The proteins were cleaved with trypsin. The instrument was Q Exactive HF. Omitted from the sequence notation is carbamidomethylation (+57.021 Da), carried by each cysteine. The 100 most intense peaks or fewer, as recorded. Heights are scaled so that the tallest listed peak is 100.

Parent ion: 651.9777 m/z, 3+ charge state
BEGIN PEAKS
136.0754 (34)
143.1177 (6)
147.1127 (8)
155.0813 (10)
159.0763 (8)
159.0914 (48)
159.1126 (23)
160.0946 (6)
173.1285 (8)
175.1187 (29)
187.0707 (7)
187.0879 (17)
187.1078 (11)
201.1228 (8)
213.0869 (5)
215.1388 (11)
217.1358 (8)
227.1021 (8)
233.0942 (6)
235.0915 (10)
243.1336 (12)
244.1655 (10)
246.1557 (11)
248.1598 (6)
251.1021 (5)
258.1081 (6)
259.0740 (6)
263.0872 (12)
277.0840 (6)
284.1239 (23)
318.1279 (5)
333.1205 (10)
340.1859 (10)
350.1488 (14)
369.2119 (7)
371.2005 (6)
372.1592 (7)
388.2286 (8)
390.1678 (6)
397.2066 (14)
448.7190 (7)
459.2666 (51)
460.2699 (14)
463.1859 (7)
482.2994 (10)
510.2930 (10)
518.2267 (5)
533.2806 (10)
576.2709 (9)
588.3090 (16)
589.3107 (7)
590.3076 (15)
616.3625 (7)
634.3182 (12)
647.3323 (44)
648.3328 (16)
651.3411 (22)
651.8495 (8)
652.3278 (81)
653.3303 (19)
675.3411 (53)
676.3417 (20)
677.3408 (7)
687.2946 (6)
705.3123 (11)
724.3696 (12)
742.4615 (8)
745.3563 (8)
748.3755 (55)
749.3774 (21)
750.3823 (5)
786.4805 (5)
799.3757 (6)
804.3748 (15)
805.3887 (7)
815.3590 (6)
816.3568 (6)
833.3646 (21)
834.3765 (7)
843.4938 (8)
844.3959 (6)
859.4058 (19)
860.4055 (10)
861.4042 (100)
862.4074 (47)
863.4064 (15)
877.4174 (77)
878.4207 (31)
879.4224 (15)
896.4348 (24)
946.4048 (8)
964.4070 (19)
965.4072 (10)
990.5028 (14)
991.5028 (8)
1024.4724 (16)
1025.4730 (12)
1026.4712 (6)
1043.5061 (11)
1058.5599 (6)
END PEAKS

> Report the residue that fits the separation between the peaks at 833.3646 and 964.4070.
Spacing 131.0424 -> methionine (M), residue mass 131.0405.

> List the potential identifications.
1. SVEM(ox)LEQMIETGMNVAR	90%

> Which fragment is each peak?
175.12 y1, 246.16 y2, 459.27 y4, 590.31 y5, 647.33 y6, 748.38 y7, 877.42 y8, 990.50 y9, 187.11 b2, 463.19 b4, 576.27 b5, 705.31 b6, 833.36 b7, 964.41 b8, 859.41 y8-H2O, 687.29 b6-H2O, 815.36 b7-H2O, 946.40 b8-H2O, 159.11 a2, 372.16 internal-EM(ox)L-H2O, 390.17 internal-EM(ox)L, 518.23 internal-M(ox)LEQ, 460.27 y4 M+1, 648.33 y6 M+1, 749.38 y7 M+1, 750.38 y7 M+2, 816.36 b7-H2O M+1, 860.41 y8-H2O M+1, 878.42 y8 M+1, 879.42 y8 M+2, 965.41 b8 M+1, 991.50 y9 M+1